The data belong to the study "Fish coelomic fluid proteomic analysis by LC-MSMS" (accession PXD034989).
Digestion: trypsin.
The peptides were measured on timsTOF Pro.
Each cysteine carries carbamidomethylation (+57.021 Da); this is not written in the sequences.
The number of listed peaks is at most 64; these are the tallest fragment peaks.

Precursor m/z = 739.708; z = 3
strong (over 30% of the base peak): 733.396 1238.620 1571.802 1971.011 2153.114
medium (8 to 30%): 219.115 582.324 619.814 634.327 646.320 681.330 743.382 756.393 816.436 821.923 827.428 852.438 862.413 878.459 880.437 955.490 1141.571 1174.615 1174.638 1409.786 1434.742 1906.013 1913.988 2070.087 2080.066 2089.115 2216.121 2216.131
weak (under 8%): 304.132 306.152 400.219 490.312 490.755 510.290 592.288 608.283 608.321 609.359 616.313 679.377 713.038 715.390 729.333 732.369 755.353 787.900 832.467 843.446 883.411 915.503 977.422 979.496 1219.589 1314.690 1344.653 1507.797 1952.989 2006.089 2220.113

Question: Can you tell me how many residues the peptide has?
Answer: Peptide length = 20 residues.

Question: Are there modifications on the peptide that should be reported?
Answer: Yes, this peptide carries oxidation on M1 and oxidation on M15.

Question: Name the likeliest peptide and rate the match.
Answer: {"M(+15.99)VGGTLAPHVPWQAM(+15.99)VYLSK": "99%"}

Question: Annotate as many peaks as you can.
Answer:
mz,ion
219.12,a2
304.13,b3
510.29,y4
582.32,b7-CH4SO
609.36,y5
619.81,y10²⁺
646.32,b7
679.38,b8-CH4SO
729.33,internal-PWQAM(+15.99)V
756.39,y6
816.44,b9-CH4SO
821.92,y14²⁺
827.43,y7
852.44,a9
878.46,y15²⁺
880.44,b9
915.50,b10-CH4SO
955.49,y8
979.50,b10
1141.57,y9
1174.62,y10-CH4SO
1238.62,y10
1507.80,y13-CH4SO
1571.80,y13
1913.99,y17
1952.99,y18-H2O
1971.01,y18
2006.09,y19-CH4SO
2070.09,y19

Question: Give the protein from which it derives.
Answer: Haptoglobin (hp, A0A1S3PTD3, Salmo salar), residues 46 to 65 (shared; other genes: 7).

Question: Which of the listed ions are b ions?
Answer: b3, b7, b9 and b10.

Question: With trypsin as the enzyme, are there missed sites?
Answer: Zero missed sites.